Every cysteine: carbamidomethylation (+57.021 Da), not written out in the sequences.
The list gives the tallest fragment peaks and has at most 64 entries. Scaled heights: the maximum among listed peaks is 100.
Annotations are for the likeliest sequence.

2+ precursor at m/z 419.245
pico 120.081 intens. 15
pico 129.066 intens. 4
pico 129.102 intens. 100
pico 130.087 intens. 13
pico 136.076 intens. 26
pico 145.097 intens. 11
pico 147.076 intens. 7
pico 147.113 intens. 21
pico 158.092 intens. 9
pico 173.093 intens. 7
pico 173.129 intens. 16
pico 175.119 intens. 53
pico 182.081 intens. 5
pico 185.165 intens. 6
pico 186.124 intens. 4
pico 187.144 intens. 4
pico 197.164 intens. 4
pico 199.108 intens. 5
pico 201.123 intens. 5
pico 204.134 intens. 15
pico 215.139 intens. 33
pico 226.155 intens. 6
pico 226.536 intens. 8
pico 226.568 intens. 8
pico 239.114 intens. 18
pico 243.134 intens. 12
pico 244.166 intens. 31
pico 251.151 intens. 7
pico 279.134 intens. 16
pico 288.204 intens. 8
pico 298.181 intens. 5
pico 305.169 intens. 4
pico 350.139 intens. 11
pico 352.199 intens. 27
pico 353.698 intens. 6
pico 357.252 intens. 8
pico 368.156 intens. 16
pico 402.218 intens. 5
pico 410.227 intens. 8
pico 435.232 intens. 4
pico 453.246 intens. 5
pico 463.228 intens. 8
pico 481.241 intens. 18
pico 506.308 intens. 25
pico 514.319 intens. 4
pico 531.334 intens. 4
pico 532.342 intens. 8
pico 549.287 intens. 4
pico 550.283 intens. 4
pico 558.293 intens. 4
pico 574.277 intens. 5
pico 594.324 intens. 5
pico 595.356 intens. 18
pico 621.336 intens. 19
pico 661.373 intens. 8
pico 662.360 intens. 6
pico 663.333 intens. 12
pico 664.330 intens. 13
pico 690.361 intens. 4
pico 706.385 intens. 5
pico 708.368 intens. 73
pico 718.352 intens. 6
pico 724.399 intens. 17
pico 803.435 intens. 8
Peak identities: 147.113: y1 +K, 244.166: y2 +P, 357.252: y3 +L, 595.356: y5 +TH, 298.181: y5(2+), 724.399: y6 +E, 243.134: b2 +LE, 481.241: b4 +TH, 594.324: b5 +L, 129.102: y1-18, 130.087: y1-17, 226.155: y2-18, 706.385: y6-18, 353.698: y6-18(2+), 463.228: b4-18, 215.139: a2, 453.246: a4, 352.199: internal THL, 368.156: internal ETH
Call: LETHLPK, 0.99
Monoisotopic mass: 836.4756 Da; Share of listed intensity explained: 41%; From protein: Transcription termination/antitermination protein NusA (nusA, H9UC04); Protein positions: 157-163; Protein's organism: Fervidobacterium pennivorans; Measured neutral mass: 836.475 Da; Residues whose order the peaks leave open: T3-H4

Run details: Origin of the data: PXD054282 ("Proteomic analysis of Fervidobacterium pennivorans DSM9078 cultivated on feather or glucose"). This one is from Fervidobacterium pennivorans DSM 9078. Experimental condition: strain: DSM 9078; genome: CP003260. Protease: trypsin. Source instrument: Orbitrap Exploris 480.